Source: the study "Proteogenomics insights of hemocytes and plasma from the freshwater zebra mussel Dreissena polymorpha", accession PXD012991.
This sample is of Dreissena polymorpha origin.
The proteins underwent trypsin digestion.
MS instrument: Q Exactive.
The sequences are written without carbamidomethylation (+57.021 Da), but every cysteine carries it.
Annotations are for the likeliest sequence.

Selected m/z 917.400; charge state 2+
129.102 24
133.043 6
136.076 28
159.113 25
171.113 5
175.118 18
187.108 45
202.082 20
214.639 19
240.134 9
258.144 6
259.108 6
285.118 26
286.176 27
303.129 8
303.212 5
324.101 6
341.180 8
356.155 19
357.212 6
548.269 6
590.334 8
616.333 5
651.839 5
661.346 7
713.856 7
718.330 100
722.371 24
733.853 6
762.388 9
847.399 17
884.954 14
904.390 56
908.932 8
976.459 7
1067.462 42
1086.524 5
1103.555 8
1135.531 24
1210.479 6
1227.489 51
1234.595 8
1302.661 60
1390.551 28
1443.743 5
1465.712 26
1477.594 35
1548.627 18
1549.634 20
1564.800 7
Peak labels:
| m/z | ion |
|---|---|
| 175.118 | y1 +R |
| 718.330 | y6 |
| 904.390 | y8 +GE |
| 1067.462 | y9 +Y |
| 1227.489 | y10 +C |
| 1390.551 | y11 +Y |
| 1477.594 | y12 +S |
| 1548.627 | y13 +A |
| 187.108 | b2 +SV |
| 286.176 | b3 +V |
| 357.212 | b4 +A |
| 1210.479 | y10-NH3 |
| 159.113 | a2 |
| 171.113 | internal-VA |
| 240.134 | internal-VAS-H2O |
| 258.144 | internal-VAS |
| 324.101 | internal-YC |
| 133.043 | C(cam) immonium |
| 136.076 | Y immonium |
| 1549.634 | y13 M+1 |
First choice: SVVASYCYGEPTCGQR (confidence 99%)
Modified residues: only the fixed ones; Monoisotopic mass: 1832.7822 Da; Explained intensity: 57%; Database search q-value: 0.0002; Neutral mass: 1832.785 Da; Residues the ladder does not order: S1-V2, G9-E10, P11-Q15